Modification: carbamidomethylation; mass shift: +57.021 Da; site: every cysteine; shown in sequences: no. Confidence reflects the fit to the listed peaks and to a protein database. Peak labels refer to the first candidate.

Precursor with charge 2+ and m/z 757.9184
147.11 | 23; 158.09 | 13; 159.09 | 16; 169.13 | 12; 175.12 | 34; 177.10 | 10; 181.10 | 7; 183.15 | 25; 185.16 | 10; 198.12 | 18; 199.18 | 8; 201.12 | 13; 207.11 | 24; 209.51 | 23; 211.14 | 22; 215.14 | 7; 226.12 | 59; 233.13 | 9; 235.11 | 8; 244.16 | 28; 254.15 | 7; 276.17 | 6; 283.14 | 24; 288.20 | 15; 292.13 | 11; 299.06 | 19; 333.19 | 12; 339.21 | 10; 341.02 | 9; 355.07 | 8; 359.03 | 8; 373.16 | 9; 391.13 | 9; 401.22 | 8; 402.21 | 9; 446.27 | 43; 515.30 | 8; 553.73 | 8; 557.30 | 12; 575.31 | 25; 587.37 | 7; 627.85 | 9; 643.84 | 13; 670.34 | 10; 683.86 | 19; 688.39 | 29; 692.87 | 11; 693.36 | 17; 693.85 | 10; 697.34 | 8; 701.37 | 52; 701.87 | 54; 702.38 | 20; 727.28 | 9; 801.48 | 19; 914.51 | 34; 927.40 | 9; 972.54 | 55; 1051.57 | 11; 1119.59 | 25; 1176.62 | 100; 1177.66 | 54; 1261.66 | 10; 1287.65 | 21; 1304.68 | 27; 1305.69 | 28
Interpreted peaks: 175.12 = y1 +R; 276.17 = y2 +T; 446.27 = y4 +GL; 575.31 = y5 +E; 688.39 = y6 +L; 801.48 = y7 +L; 972.54 = y9 +GN; 1119.59 = y10 +F; 1176.62 = y11 +G; 1304.68 = y12 +Q; 701.37 = y13^2 +P; 211.14 = b2 +IP; 339.21 = b3 +Q; 158.09 = y1-17; 557.30 = y5-18; 1287.65 = y12-17; 643.84 = y12-18^2; 692.87 = y13-17^2; 697.34 = b7-17; 1051.57 = b10-18; 183.15 = a2; 198.12 = internal PQ-28; 215.14 = internal LT; 226.12 = internal PQ; 283.14 = internal PQG; 701.87 = y13^2 isotope; 1305.69 = y12 isotope
Peptide candidates:
1. IPQGFGNLLEGLTR - 99%
Elemental formula: C68H111N19O20
Calculated mass: 1513.8253 Da
Precursor mass error: -2.0 ppm
Matched intensity: 58%
Bond coverage: 11 of 13
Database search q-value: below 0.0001
Protein: Sperm surface protein Sp17 (SPA17, Q15506)
Organism: Homo sapiens
Precursor neutral mass: 1513.822 Da

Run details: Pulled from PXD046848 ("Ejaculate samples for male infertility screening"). Species of origin: Homo sapiens. Conditions of this sample: material: spermatozoa; clinical group: healthy normozoospermic fertile. The proteins underwent trypsin digestion. Which instrument? Q Exactive HF.